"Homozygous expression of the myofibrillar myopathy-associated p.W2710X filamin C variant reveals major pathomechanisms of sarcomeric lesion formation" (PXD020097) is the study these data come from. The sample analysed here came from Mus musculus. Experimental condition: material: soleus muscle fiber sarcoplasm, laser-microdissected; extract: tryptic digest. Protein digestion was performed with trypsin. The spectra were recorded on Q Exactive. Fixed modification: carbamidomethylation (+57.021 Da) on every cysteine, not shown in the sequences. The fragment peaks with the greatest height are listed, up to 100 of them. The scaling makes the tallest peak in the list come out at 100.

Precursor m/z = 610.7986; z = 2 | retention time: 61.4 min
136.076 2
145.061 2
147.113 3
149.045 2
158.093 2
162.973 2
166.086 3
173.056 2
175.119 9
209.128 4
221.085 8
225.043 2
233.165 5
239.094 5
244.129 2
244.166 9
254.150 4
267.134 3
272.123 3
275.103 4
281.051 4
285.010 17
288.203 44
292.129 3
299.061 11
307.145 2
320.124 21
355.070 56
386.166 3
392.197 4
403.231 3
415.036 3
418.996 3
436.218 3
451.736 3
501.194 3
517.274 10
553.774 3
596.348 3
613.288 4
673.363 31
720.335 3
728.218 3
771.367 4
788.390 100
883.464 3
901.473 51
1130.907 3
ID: DGFIDK(fo)NDLR (0.90)
Mods: formylation on K6; Elemental formula: C52H81N15O19; Error: -0.5 ppm; Bond coverage: 8 of 9; Species: Mus musculus
Ions assigned: 175.12 -> y1 | 288.20 -> y2 | 403.23 -> y3 | 517.27 -> y4 | 673.36 -> y5 | 788.39 -> y6 | 901.47 -> y7 | 173.06 -> b2 | 320.12 -> b3 | 158.09 -> y1-NH3 | 771.37 -> y6-NH3 | 883.46 -> y7-H2O | 145.06 -> a2 | 292.13 -> a3 | 244.13 -> internal DK(fo)-CO | 272.12 -> internal DK(fo) | 386.17 -> internal DK(fo)N | 501.19 -> internal DK(fo)ND